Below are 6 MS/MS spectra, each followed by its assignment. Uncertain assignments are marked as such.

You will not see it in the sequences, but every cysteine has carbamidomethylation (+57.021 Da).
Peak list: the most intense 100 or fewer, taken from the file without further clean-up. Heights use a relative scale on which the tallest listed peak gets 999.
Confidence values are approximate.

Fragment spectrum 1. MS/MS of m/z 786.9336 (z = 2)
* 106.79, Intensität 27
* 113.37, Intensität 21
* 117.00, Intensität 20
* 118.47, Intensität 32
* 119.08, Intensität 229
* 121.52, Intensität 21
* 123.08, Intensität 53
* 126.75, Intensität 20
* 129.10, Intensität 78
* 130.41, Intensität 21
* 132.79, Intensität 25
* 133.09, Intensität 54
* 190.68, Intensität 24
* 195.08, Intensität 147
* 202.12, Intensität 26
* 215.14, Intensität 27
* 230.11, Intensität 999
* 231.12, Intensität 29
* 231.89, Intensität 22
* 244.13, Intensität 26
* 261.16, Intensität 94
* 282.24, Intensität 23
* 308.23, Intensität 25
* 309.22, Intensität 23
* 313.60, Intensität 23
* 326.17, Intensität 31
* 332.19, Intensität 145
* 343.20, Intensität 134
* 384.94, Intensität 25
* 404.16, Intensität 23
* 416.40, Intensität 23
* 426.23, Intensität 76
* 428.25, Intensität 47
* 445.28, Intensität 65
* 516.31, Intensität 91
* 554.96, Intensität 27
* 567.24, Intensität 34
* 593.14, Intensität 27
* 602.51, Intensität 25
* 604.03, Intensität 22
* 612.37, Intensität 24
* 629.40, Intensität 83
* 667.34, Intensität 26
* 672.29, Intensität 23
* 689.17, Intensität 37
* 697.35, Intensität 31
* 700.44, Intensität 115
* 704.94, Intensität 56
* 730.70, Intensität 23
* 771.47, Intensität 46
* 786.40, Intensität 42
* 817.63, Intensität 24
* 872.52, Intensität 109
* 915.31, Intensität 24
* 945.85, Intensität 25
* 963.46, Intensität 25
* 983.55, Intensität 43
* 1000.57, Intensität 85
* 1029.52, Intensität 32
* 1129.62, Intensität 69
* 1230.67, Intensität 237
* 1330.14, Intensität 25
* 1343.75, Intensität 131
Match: TQITEQTAAIAIANK, probability 99%
Molecular formula: C67H117N19O24
Explained intensity: 67%
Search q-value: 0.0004
Residues the ladder does not order: T1-Q2, N14-K15
Fragment assignments: 129.10 = y1-H2O+ | 202.12 = a2+ | 215.14 = int(IT) | 230.11 = b2+ | 231.12 = b2+ isotope | 244.13 = y2-NH3+ | 261.16 = y2+ | 326.17 = b3-NH3+ | 332.19 = y3+ | 343.20 = b3+ | 426.23 = b4-H2O+ | 428.25 = y4-NH3+ | 445.28 = y4+ | 516.31 = y5+ | 612.37 = y6-NH3+ | 629.40 = y6+ | 700.44 = y7+ | 771.47 = y8+ | 872.52 = y9+ | 983.55 = y10-NH3+ | 1000.57 = y10+ | 1129.62 = y11+ | 1230.67 = y12+ | 1343.75 = y13+

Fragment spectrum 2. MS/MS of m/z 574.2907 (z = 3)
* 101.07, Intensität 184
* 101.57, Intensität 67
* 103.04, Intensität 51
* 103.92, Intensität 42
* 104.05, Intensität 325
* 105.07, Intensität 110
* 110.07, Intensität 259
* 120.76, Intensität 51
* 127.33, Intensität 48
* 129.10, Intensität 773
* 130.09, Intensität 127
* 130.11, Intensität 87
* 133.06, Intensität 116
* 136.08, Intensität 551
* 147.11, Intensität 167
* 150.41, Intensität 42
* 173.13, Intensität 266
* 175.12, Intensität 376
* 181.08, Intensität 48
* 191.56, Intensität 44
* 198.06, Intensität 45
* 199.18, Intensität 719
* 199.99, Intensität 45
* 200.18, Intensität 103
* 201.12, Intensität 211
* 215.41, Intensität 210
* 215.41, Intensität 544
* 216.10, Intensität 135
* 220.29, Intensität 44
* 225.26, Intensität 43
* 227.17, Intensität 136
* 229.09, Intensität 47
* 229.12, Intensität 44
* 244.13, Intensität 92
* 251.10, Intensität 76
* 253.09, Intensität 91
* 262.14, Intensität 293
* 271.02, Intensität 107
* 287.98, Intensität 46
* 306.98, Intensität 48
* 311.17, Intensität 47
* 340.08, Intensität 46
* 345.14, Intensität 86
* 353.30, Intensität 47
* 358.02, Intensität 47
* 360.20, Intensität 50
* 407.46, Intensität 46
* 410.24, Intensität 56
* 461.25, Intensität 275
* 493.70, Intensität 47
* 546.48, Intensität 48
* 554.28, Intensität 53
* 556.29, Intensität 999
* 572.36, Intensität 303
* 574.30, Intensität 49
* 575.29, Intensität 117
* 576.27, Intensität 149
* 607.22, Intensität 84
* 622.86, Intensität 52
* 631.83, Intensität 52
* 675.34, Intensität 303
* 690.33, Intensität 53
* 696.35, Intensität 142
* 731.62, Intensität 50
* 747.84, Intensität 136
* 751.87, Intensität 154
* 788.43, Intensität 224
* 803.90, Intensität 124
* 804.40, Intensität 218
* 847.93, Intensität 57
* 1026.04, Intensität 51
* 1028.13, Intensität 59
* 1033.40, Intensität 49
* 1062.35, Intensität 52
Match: LLDTSCDKIVDTANR, probability 99%
Molecular formula: C70H121N21O27S
Explained intensity: 23%
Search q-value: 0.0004
Residues the ladder does not order: T4-K8, A13-N14
Fragment assignments: 175.12 = y1+ | 199.18 = a2+ | 200.18 = a2+ isotope | 227.17 = b2+ | 360.20 = y3+ | 461.25 = y4+ | 576.27 = y5+ | 675.34 = y6+ | 690.33 = y12++ | 747.84 = y13++ | 788.43 = y7+

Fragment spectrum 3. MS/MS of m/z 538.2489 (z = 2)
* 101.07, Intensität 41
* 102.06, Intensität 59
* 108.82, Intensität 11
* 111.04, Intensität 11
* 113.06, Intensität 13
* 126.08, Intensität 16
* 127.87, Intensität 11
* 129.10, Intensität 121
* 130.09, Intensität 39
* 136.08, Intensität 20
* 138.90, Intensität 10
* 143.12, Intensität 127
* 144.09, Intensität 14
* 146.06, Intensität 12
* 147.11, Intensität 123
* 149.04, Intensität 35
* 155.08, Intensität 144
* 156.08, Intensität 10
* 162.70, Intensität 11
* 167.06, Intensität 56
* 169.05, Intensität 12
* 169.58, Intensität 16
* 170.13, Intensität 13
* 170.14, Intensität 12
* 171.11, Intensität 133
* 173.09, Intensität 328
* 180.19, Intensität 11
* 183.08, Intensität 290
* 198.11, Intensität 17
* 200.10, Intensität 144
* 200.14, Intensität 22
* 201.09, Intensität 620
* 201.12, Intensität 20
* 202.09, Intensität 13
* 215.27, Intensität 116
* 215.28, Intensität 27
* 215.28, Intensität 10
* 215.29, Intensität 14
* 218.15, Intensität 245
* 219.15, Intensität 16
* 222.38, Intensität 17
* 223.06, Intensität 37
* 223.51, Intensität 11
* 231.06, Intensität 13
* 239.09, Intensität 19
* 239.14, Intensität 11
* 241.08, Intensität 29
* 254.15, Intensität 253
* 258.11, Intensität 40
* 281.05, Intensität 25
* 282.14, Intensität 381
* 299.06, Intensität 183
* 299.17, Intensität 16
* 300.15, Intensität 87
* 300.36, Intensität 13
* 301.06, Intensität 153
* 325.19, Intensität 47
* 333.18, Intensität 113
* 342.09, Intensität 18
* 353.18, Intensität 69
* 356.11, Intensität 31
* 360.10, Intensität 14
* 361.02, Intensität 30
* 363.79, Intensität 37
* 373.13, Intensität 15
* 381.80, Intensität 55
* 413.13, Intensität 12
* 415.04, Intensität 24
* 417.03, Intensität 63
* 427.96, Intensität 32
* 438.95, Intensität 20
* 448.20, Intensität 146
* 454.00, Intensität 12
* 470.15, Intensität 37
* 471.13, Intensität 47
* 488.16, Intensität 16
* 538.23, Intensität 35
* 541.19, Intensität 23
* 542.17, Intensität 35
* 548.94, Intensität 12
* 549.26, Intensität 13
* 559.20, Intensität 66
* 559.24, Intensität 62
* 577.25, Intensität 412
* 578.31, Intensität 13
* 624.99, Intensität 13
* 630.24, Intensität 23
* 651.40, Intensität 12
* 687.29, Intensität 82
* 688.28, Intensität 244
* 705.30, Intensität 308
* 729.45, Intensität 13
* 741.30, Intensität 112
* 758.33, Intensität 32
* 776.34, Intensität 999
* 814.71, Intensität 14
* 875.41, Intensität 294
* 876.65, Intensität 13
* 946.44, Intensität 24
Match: EAVAQEDDAK, probability 99%
Molecular formula: C43H70N12O20
Explained intensity: 72%
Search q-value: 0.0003
Residues the ladder does not order: none
Fragment assignments: 101.07 = Imm-Q | 102.06 = a1+ | 129.10 = y1-H2O+ | 130.09 = y1-NH3+ | 143.12 = int(AV-CO) | 147.11 = y1+ | 171.11 = int(AV) | 173.09 = a2+ | 183.08 = b2-H2O+ | 200.10 = int(AQ) | 200.14 = y2-H2O+ | 201.09 = b2+ | 201.12 = y2-NH3+ | 202.09 = b2+ isotope | 218.15 = y2+ | 219.15 = y2+ isotope | 231.06 = int(DD) | 258.11 = int(QE) | 282.14 = b3-H2O+ | 299.17 = int(VAQ) | 300.15 = b3+ | 333.18 = y3+ | 342.09 = int(EDD-H2O) | 353.18 = b4-H2O+ | 360.10 = int(EDD) | 373.13 = int(QED) | 448.20 = y4+ | 488.16 = int(QEDD) | 559.24 = y5-H2O+ | 577.25 = y5+ | 687.29 = y6-H2O+ | 688.28 = y6-NH3+ | 705.30 = y6+ | 758.33 = y7-H2O+ | 776.34 = y7+ | 875.41 = y8+ | 946.44 = y9+

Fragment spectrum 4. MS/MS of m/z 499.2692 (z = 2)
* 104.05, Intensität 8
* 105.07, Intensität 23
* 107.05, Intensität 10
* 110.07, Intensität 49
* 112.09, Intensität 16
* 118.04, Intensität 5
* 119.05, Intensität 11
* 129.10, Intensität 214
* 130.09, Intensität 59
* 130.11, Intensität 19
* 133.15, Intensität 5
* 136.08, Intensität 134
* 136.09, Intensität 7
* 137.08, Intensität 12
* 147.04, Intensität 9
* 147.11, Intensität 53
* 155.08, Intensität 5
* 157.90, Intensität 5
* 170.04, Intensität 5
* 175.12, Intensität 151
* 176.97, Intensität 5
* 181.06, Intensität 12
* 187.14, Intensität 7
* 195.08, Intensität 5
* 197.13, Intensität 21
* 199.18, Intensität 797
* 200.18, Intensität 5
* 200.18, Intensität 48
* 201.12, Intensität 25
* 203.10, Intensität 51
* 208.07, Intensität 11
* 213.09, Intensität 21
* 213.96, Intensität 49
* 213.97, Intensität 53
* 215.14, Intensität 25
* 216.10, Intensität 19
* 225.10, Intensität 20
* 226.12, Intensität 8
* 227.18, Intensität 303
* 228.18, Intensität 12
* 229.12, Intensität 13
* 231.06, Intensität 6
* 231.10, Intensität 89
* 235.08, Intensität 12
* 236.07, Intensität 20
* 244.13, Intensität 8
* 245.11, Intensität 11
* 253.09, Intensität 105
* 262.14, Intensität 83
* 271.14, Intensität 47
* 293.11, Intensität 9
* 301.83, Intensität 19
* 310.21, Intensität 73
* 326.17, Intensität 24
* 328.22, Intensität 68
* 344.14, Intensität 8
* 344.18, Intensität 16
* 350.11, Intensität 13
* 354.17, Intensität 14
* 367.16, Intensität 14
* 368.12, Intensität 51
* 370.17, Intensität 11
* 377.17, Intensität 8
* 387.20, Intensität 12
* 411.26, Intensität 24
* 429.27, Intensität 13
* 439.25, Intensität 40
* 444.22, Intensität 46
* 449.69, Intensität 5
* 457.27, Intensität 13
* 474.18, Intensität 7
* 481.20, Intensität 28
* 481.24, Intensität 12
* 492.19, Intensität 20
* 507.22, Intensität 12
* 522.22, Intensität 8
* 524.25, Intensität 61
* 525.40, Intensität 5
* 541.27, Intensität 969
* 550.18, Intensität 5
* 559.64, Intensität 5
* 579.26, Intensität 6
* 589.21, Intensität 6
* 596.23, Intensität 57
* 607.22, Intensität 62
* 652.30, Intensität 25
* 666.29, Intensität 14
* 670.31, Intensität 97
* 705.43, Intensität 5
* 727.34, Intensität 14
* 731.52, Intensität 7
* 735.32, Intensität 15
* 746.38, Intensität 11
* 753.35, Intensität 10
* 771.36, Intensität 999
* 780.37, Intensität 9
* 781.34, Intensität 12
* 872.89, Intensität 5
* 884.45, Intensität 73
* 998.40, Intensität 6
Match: IITEPGPDR, probability 99%
Molecular formula: C43H72N12O15
Explained intensity: 73%
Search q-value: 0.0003
Residues the ladder does not order: P7-D8
Fragment assignments: 112.09 = Imm-R-NH3 | 155.08 = int(PG) | 175.12 = y1+ | 187.14 = int(IT-CO) | 197.13 = int(IT-H2O) | 199.18 = a2+ | 200.18 = a2+ isotope | 203.10 = int(TE-CO) | 213.09 = int(PD) | 215.14 = int(IT) | 227.18 = b2+ | 228.18 = b2+ isotope | 231.10 = int(TE) | 271.14 = y5++ | 310.21 = b3-H2O+ | 326.17 = int(ITE-H2O) | 328.22 = b3+ | 344.18 = int(ITE) | 367.16 = int(PGPD) | 370.17 = y3-NH3+ | 387.20 = y3+ | 429.27 = a4+ | 439.25 = b4-H2O+ | 444.22 = y4+ | 457.27 = b4+ | 524.25 = y5-NH3+ | 541.27 = y5+ | 652.30 = y6-H2O+ | 670.31 = y6+ | 753.35 = y7-H2O+ | 771.36 = y7+ | 884.45 = y8+

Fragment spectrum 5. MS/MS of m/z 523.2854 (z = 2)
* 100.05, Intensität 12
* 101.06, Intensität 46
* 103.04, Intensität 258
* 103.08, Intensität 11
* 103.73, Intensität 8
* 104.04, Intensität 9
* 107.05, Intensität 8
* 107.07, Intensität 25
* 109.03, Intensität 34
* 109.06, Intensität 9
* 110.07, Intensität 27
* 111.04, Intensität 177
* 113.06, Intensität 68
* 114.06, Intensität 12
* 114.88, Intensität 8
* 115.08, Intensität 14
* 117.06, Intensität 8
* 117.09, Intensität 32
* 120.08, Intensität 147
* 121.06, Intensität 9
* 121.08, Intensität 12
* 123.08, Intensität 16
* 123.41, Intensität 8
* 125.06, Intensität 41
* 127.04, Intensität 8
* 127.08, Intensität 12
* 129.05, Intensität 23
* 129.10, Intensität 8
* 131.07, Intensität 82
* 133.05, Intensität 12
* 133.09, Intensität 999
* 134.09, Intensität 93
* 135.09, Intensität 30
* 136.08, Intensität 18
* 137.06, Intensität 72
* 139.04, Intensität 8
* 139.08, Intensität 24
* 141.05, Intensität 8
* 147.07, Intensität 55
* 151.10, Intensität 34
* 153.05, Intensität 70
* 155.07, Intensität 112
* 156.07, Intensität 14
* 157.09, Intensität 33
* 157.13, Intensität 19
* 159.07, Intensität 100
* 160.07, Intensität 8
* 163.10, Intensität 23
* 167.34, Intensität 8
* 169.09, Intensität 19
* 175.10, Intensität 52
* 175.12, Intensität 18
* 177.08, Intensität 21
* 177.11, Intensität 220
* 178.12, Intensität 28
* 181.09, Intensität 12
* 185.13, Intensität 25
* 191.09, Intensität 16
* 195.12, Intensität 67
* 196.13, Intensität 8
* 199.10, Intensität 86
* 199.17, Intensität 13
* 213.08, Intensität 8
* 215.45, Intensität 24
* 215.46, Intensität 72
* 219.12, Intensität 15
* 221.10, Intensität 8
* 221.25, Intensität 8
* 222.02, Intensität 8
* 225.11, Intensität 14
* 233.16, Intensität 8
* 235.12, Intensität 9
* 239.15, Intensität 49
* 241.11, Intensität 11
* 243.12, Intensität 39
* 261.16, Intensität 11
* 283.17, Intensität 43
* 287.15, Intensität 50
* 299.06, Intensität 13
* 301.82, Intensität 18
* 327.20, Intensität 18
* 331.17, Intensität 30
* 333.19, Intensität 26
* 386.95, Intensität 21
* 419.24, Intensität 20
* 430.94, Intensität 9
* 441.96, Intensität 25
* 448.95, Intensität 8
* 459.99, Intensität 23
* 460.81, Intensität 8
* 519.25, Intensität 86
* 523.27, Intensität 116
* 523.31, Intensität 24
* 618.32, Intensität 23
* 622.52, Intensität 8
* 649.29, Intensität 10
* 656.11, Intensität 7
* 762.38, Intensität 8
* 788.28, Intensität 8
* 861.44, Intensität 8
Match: ALVLDDPFR, probability 75%
Fragment assignments: 120.08 = Imm-F | 121.08 = Imm-F isotope | 157.13 = a2+ | 175.12 = y1+ | 185.13 = b2+ | 419.24 = y3+ | 649.29 = y5+ | 762.38 = y6+ | 861.44 = y7+

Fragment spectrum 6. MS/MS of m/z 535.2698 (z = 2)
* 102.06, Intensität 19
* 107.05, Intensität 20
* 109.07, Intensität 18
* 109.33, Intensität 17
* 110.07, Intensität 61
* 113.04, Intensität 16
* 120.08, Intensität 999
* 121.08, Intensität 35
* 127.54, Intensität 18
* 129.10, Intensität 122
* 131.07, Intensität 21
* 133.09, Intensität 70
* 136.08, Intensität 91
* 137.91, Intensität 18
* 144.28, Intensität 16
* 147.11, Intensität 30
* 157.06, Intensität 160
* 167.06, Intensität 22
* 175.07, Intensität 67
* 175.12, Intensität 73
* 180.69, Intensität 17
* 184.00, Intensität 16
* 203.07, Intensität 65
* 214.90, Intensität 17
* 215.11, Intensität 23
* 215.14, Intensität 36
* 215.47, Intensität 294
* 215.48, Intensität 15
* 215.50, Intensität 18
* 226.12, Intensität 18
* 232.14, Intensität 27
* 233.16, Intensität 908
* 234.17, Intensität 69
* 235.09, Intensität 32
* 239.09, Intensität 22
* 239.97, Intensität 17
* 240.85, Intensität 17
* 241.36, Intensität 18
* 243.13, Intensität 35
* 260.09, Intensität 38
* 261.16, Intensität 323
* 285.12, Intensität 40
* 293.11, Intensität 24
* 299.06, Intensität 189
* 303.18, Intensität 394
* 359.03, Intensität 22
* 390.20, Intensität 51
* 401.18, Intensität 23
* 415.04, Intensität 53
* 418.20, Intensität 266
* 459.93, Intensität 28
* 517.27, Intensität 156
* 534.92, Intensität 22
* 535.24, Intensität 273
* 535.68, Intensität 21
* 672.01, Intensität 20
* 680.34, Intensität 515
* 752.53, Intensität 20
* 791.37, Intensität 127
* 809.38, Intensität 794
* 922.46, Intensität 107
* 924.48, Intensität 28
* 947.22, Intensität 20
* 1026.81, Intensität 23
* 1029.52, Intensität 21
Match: FLEYVDAGR, probability 99%
Molecular formula: C49H72N12O15
Explained intensity: 71%
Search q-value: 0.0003
Residues the ladder does not order: none
Fragment assignments: 102.06 = Imm-E | 120.08 = Imm-F | 121.08 = Imm-F isotope | 136.08 = Imm-Y | 175.12 = y1+ | 215.11 = y2-NH3+ | 215.14 = int(LE-CO) | 232.14 = y2+ | 233.16 = a2+ | 234.17 = a2+ isotope | 243.13 = int(LE) | 261.16 = b2+ | 293.11 = int(EY) | 303.18 = y3+ | 390.20 = b3+ | 401.18 = y4-NH3+ | 418.20 = y4+ | 517.27 = y5+ | 680.34 = y6+ | 791.37 = y7-H2O+ | 809.38 = y7+ | 922.46 = y8+

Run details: The sample comes from Synechocystis sp. PCC 6803. The study combined ribosome profiling and deep proteomics to identify nested genes in the cyanobacterium Synechocystis sp. PCC 6803. FLAG-tagged proteins, including nested-gene products and their host-gene products, with sfGFP-FLAG as control, were expressed from a rhamnose-inducible plasmid and subjected to anti-FLAG co-immunoprecipitation in triplicate. Peptides were generated by digestion with trypsin. The data come from Q Exactive HF. Multiply charged fragments may be listed at their singly charged m/z, since the data were charge-deconvoluted.